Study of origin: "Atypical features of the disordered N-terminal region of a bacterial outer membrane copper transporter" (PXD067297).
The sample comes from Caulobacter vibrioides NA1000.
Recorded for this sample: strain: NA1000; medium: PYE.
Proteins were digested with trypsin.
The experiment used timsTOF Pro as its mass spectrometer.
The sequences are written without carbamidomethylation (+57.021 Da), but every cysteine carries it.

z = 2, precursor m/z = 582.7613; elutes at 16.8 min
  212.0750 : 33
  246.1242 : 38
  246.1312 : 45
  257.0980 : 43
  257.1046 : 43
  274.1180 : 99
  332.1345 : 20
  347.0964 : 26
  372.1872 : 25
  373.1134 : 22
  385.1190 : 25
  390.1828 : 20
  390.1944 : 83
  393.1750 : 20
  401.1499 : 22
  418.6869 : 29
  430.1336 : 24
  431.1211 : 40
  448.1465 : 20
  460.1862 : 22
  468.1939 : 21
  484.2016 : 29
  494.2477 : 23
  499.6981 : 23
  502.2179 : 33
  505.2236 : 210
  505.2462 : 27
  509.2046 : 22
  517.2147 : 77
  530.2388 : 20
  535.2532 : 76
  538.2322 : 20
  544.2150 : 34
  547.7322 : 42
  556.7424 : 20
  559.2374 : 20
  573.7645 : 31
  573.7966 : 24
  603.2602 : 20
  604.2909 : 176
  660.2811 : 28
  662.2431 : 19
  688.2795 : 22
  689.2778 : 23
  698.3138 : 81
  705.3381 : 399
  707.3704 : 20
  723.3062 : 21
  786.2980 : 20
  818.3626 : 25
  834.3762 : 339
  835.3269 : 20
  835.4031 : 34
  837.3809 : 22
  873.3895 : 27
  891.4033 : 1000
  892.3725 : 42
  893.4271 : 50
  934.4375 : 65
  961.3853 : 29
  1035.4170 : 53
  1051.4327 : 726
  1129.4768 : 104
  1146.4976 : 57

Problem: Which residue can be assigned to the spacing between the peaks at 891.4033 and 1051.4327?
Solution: Difference 160.0294, in line with cysteine (C) with carbamidomethylation (residue mass 160.0306).

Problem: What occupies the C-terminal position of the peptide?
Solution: K, that is, lysine.

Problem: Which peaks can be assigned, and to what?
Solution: 246.1242: a2, 274.1180: b2, 372.1872: y4-H2O, 390.1944: y4, 448.1465: int. CGET, 460.1862: b4, 505.2236: y5, 517.2147: y10-H2O++, 573.7645: prec-H2O++, 604.2909: y6, 705.3381: y7, 834.3762: y8, 873.3895: y9-H2O, 891.4033: y9, 961.3853: b9, 1051.4327: y10

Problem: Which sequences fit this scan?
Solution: LCGETVDADGK (confidence 0.99)